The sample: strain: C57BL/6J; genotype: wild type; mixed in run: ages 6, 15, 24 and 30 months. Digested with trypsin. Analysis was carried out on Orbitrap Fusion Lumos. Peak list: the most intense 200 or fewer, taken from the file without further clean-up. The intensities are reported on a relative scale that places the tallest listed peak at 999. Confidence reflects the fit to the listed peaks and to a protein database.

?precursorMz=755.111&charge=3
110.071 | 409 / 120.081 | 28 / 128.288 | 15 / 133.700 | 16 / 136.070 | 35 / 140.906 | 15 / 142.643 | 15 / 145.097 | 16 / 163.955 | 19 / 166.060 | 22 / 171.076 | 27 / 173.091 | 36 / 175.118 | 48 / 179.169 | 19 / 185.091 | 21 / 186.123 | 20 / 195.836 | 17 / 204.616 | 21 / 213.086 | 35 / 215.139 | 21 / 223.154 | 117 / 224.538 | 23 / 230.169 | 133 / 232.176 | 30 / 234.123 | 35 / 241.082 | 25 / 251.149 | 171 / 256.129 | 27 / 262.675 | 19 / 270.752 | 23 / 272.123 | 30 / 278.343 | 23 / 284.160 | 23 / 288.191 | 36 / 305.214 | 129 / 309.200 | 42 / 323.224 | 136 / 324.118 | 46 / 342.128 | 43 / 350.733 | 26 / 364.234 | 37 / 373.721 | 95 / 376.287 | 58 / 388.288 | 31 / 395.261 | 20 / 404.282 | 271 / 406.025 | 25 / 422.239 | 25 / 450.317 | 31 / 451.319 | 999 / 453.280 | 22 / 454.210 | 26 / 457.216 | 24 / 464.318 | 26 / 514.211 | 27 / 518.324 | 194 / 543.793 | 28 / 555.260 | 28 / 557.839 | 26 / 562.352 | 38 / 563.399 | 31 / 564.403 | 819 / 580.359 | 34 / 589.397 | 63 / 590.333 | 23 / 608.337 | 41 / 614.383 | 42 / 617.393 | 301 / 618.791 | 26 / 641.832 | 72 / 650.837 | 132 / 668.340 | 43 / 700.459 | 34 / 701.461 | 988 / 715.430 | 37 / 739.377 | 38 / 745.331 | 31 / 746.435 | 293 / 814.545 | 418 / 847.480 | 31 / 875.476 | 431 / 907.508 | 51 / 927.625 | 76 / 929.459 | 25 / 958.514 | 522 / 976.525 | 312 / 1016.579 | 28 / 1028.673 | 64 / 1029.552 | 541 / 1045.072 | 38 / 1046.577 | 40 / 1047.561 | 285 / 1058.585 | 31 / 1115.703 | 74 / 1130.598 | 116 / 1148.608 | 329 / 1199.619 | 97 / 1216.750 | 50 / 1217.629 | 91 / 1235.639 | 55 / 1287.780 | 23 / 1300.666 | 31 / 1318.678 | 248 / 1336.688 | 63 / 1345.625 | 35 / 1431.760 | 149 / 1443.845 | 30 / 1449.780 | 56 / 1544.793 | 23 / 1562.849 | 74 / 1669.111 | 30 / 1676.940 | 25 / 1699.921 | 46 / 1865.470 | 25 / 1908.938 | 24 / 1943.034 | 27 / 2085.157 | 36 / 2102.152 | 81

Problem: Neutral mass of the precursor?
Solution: Take the m/z, subtract 1.00728, multiply what remains by 3, and you get 2262.311 Da.

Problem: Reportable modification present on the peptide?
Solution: Yes - a TMTpro tag on the N-terminus and a TMTpro tag on K15.

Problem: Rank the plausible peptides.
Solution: [TMTpro]-VNVEETATSTILHIK[TMTpro]
Probability correct: 99%

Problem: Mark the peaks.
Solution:
- y(1), 451.319
- y(3), 701.461
- y(2), 564.403
- b(7)-18, 1029.552
- b(6)-18, 958.514
- b(5), 875.476
- y(4), 814.545
- imm H, 110.071
- b(8), 1148.608
- b(6), 976.525
- b(3), 617.393
- b(4), 746.435
- b(7), 1047.561
- b(1), 404.282
- b(10)-18, 1318.678
- b(2), 518.324
- internal-LH, 251.149
- b(11)-18, 1431.760
- tag ion, 305.214
- internal-LH-28, 223.154
- b(8)-18, 1130.598
- b(9)-18, 1217.629
- y(5), 927.625
- y(7), 1115.703
- b(12), 1562.849
- y(6), 1028.673
- a(3), 589.397
- b(10), 1336.688
- a(1), 376.287
- b(11), 1449.780
- b(9), 1235.639
- y(8), 1216.750
- b(13), 1699.921
- internal-ILH, 364.234
- internal-TA, 173.091
- a(5), 847.480
- y(5)(2+), 464.318
- internal-TI, 215.139
- internal-TA-28, 145.097

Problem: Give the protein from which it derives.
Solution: Titin (Ttn, A2ASS6), residues 26147 to 26161.

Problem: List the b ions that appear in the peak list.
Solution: b1, b2, b3, b4, b5, b6, b7, b8, b9, b10, b11, b12 and b13.